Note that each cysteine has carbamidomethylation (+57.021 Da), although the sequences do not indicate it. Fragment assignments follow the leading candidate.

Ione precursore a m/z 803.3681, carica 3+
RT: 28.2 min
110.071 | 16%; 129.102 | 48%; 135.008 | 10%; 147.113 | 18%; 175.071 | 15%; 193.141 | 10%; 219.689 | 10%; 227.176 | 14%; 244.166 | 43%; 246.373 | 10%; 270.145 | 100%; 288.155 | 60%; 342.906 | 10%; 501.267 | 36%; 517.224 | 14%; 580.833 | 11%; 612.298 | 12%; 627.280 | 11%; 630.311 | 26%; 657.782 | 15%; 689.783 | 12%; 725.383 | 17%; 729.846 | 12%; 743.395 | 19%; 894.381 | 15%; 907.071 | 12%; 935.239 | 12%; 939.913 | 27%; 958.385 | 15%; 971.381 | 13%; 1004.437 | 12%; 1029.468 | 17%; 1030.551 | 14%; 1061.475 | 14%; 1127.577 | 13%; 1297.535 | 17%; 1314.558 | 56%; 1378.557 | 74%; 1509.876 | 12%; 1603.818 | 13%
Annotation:
imm. H 110.07
y1-H2O 129.10
y1 147.11
b2 175.07
int. LL 227.18
b3-H2O 270.15
b3 288.16
y11-CH4SO 2+ 657.78
y11 2+ 689.78
y7-CH4SO 894.38
y16 2+ 939.91
y7 958.39
y17 2+ 1004.44
b10 1030.55
y11-CH4SO 1314.56
y11 1378.56
Best hit: SSLLEGSDKIPEGHYEEENM[Oxidation]K
Est. probability: 0.90
Mods: oxidation on M20 | Molecular formula: C101H158N26O40S | Theoretical neutral mass: 2407.0849 Da | Bonds covered: 7 of 20 | Source protein: 7-cyano-7-deazaguanine synthase (queC, A0A3R8HMV7) | Protein positions: 70-90 | Taxon: Prevotella intermedia | Stretches of unproven order: G6-I10, P11-H14, Y15-M20

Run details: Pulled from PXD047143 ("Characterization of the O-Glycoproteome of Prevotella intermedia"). This sample is of Prevotella intermedia ATCC 25611 = DSM 20706 origin. Proteolytic enzyme: trypsin. The instrument used was Orbitrap Fusion Lumos.